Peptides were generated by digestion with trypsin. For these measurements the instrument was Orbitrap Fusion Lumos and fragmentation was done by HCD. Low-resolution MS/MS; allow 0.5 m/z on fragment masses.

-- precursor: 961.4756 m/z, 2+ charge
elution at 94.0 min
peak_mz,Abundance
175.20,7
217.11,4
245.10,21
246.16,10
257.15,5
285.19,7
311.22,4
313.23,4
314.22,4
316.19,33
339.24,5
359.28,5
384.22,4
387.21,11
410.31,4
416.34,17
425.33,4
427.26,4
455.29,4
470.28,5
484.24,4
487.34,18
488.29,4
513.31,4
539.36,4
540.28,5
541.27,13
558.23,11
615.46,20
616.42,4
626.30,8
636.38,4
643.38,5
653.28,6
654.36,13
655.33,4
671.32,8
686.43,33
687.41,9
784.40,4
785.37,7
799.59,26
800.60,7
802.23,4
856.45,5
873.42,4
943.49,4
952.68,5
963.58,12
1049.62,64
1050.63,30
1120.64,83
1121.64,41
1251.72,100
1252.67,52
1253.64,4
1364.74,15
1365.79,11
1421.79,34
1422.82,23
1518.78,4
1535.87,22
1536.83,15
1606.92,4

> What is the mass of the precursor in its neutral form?
1920.937 Da; that is (m/z − 1.00728) times 2.

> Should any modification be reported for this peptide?
No, none to report.

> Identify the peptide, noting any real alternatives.
DEAANGLMASYLAQAGLAR
Reliability: 0.99

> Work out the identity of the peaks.
175.20: y1; 217.11: a2; 245.10: b2; 246.16: y2; 316.19: b3; 359.28: y3; 387.21: b4; 416.34: y4; 470.28: y5-NH3; 484.24: b5-NH3; 487.34: y5; 488.29: y5 isotope; 540.28: b6-H2O; 541.27: b6-NH3; 558.23: b6; 615.46: y6; 616.42: y6 isotope; 626.30: y12^2; 643.38: a7; 653.28: b7-H2O; 654.36: b7-NH3; 655.33: b7-NH3 isotope; 671.32: b7; 686.43: y7; 687.41: y7 isotope; 784.40: b8-H2O; 785.37: b8-NH3; 799.59: y8; 800.60: y8 isotope; 856.45: b9-NH3; 873.42: b9; 943.49: b10-NH3; 952.68: p-H2O^2; 1049.62: y10; 1050.63: y10 isotope; 1120.64: y11; 1121.64: y11 isotope; 1251.72: y12; 1252.67: y12 isotope; 1364.74: y13; 1365.79: y13 isotope; 1421.79: y14; 1422.82: y14 isotope; 1518.78: y15-NH3; 1535.87: y15; 1536.83: y15 isotope; 1606.92: y16

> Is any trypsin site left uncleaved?
It has none.